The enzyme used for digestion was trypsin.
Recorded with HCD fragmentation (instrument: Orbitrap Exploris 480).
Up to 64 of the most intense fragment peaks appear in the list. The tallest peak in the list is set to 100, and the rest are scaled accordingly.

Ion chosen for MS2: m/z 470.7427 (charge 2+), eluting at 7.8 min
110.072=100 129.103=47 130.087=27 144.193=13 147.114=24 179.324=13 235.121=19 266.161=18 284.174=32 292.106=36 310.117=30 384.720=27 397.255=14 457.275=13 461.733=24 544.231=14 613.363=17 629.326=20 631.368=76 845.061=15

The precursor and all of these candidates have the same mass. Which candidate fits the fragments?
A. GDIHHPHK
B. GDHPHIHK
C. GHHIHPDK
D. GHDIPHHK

It's B: GDHPHIHK.

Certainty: near certain, 99%
Fragment ions:
110.072 → imm. H
129.103 → y1-H2O
130.087 → y1-NH3
147.114 → y1
235.121 → internal-HP
266.161 → y2-H2O
284.174 → y2
292.106 → b3-H2O
310.117 → b3
384.720 → y6^2
397.255 → y3
544.231 → b5
631.368 → y5